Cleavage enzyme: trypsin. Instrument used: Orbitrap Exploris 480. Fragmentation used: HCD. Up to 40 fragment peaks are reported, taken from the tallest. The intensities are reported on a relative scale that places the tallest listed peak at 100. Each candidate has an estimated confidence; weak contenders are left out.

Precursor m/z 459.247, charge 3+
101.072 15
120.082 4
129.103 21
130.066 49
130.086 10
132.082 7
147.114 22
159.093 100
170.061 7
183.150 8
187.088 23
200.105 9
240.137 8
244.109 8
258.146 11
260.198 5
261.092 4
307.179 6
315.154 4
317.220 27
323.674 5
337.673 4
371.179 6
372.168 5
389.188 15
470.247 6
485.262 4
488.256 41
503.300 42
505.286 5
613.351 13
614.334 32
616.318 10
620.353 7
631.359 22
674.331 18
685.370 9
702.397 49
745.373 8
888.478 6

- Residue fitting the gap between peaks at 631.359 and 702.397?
  gap=71.038; residue=alanine (A); residue mass=71.037

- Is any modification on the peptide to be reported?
  No, there is none to report.

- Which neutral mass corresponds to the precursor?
  It is 1374.719 Da, since (m/z − 1.00728) × 3 gives that value.

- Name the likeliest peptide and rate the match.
  KEMVWAQWGLK
Match confidence: secure, 99%

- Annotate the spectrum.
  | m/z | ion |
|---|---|
| 147.114 | y1 |
| 260.198 | y2 |
| 317.220 | y3 |
| 503.300 | y4 |
| 631.359 | y5 |
| 702.397 | y6 |
| 888.478 | y7 |
| 258.146 | b2 |
| 389.188 | b3 |
| 488.256 | b4 |
| 674.331 | b5 |
| 337.673 | b5++ |
| 745.373 | b6 |
| 129.103 | y1-H2O |
| 130.086 | y1-NH3 |
| 614.334 | y5-NH3 |
| 685.370 | y6-NH3 |
| 240.137 | b2-H2O |
| 371.179 | b3-H2O |
| 470.247 | b4-H2O |
| 200.105 | internal-AQ |
| 244.109 | internal-WG |
| 261.092 | internal-EM |
| 372.168 | internal-QWG |
| 101.072 | imm(Q) |
| 159.093 | imm(W) |

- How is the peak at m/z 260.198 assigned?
  m/z 260.198 is assigned as y2, that is, the last 2 residues (LK), charge 1+.